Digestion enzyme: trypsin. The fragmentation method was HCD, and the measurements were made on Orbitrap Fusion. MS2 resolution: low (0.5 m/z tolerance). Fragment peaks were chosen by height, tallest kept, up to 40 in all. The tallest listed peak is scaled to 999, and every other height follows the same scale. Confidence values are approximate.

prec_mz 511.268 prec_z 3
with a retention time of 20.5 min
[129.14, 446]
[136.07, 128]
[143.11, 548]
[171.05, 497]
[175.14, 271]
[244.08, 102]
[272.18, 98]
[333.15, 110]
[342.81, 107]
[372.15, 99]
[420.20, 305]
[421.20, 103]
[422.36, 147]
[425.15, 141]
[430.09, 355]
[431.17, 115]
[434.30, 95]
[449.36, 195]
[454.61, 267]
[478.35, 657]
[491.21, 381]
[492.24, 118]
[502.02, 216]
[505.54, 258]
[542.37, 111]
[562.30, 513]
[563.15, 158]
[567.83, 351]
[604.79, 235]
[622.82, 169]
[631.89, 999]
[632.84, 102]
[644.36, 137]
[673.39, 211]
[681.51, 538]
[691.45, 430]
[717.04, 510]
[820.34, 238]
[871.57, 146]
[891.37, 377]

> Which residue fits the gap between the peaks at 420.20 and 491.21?
The step is 71.01; alanine (A) has residue mass 71.04 and matches it.

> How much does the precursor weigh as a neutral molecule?
Neutral mass = 3 × (m/z − 1.00728) = 1530.782 Da.

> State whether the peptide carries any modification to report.
Modifications to report: none.

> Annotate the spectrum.
175.14	y(1)
420.20	y(3)
491.21	y(4)
562.30	y(5)
691.45	y(6)
820.34	y(7)
891.37	y(8)
567.83	y(10)++
631.89	y(11)++
681.51	y(12)++
454.61	y(12)+++
717.04	y(13)++
478.35	y(13)+++
171.05	b(2)
272.18	y(2)-NH3
143.11	a(2)
622.82	b(12)++ or y(11)-H2O++
505.54	parent-H2O+++
492.24	y(4) isotope
563.15	y(5) isotope

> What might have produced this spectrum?
VAVKDKAEEAAMNR
Certainty: high, 99%
Alternative assignments: none in contention

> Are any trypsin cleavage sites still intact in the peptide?
After K4 and K6; 2 in total.

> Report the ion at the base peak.
Peak at m/z 631.89, assigned y(11)++: the last 11 residues (KDKAEEAAMNR), charge 2+.

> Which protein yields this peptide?
ATP-dependent protease (NS258_07035, A0A147HTD3, Sphingomonas sanguinis), residues 118 to 131 (other genes whose proteins hold it: 2).